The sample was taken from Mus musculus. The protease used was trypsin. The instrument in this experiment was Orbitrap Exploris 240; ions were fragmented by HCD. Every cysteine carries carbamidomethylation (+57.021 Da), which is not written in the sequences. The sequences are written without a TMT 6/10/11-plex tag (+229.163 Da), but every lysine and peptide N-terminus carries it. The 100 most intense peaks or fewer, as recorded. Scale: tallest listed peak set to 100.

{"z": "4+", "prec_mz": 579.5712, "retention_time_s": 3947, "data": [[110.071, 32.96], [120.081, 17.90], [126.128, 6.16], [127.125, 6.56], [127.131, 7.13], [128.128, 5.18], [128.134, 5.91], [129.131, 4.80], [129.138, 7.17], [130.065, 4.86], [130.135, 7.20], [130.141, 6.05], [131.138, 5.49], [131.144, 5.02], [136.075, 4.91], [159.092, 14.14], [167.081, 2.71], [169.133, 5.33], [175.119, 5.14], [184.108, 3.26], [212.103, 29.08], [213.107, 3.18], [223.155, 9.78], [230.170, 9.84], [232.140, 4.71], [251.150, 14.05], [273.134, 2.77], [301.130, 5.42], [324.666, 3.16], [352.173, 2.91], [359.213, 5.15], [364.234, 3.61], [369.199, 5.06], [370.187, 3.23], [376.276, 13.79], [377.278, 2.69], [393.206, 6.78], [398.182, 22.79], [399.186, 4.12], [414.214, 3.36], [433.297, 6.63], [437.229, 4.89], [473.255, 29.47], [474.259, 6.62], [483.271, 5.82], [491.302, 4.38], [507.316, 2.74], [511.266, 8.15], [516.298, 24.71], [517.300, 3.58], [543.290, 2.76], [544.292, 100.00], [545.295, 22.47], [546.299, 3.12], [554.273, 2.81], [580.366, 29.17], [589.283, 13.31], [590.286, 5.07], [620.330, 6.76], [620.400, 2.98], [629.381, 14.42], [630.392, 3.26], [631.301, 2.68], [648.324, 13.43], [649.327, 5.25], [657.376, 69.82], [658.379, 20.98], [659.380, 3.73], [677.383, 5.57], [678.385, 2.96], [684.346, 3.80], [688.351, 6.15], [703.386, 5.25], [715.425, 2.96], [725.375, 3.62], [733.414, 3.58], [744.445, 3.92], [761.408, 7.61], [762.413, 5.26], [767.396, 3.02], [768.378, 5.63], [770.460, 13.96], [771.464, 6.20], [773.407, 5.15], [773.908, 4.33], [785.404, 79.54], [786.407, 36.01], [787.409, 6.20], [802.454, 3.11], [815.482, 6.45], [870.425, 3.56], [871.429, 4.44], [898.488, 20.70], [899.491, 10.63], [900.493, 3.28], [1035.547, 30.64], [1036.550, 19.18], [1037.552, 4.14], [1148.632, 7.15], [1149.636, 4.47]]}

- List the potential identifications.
  - ENALLPNWLHLPVGYHGR (very strong)

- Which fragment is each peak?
  * 110.071 = imm. H
* 126.128 = reporter
* 127.125 = reporter
* 127.131 = reporter
* 128.128 = reporter
* 128.134 = reporter
* 129.131 = reporter
* 129.138 = reporter
* 130.135 = reporter
* 130.141 = reporter
* 131.138 = reporter
* 131.144 = reporter
* 136.075 = imm. Y
* 159.092 = imm. W
* 175.119 = y1
* 184.108 = int(PN-CO)
* 212.103 = int(PN)
* 213.107 = int(PN) iso1
* 223.155 = int(LH-CO)
* 230.170 = cleaved tag
* 232.140 = y2
* 251.150 = int(LH)
* 273.134 = int(NW-CO)
* 301.130 = int(NW)
* 352.173 = y3-NH3
* 359.213 = b1
* 364.234 = int(LHL)
* 369.199 = y3
* 393.206 = y7++
* 398.182 = int(PNW)
* 399.186 = int(PNW) iso1
* 414.214 = int(NWL)
* 437.229 = int(WLH)
* 473.255 = b2
* 474.259 = b2 iso1
* 511.266 = int(LPNW)
* 516.298 = a3
* 517.300 = a3 iso1
* 544.292 = b3
* 545.295 = b3 iso1
* 546.299 = b3 iso2
* 554.273 = int(PVGYH)
* 589.283 = y5
* 590.286 = y5 iso1
* 629.381 = a4
* 648.324 = int(PNWLH)
* 649.327 = int(PNWLH) iso1
* 657.376 = b4
* 658.379 = b4 iso1
* 659.380 = b4 iso2
* 688.351 = y6
* 761.408 = int(PNWLHL)
* 762.413 = int(PNWLHL) iso1
* 768.378 = y7-NH3
* 770.460 = b5
* 771.464 = b5 iso1
* 773.407 = y13++
* 773.908 = y13++ iso1
* 785.404 = y7
* 786.407 = y7 iso1
* 787.409 = y7 iso2
* 898.488 = y8
* 899.491 = y8 iso1
* 900.493 = y8 iso2
* 1035.547 = y9
* 1036.550 = y9 iso1
* 1037.552 = y9 iso2
* 1148.632 = y10
* 1149.636 = y10 iso1

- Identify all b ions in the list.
  b1, b2, b3, b4 and b5.

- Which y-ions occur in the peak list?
  y1, y2, y3, y5, y6, y7, y8, y9, y10 and y13.